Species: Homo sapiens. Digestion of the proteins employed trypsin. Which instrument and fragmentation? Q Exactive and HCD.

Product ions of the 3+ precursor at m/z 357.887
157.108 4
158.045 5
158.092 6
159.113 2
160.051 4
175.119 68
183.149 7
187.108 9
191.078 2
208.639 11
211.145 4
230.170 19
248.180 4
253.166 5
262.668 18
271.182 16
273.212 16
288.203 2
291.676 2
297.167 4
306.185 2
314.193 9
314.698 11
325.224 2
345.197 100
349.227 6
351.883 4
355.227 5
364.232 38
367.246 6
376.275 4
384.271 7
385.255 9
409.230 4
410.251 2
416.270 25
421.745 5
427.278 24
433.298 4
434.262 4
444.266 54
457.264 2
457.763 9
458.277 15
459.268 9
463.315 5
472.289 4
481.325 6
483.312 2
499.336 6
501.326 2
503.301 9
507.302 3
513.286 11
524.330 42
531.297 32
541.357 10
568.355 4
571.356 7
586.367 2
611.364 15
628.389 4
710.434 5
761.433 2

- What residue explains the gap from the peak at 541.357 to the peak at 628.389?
  Peak-to-peak difference 87.032; matches serine (S), residue mass 87.032.

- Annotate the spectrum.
  y1-H2O 157.108, y1-NH3 158.092, internal VS-CO 159.113, y1 175.119, internal PL-CO 183.149, internal VS 187.108, internal PL 211.145, cleaved tag 230.170, y4-NH3++ 262.668, y4++ 271.182, y5-NH3++ 306.185, y2-NH3 314.193, y5++ 314.698, b1 345.197, precursor-H2O+++ 351.883, y6-H2O++ 355.227, y6++ 364.232, internal PLR 367.246, a2 416.270, y3-NH3 427.278, b2 444.266, a3 503.301, b3-H2O 513.286, y4-NH3 524.330, b3 531.297, y4 541.357, y5-NH3 611.364, y5 628.389, y6-NH3 710.434

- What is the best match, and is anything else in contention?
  {"(+229.16)-DVSPLRR": "high, 95%"}

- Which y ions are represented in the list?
  y1, y4, y5 and y6.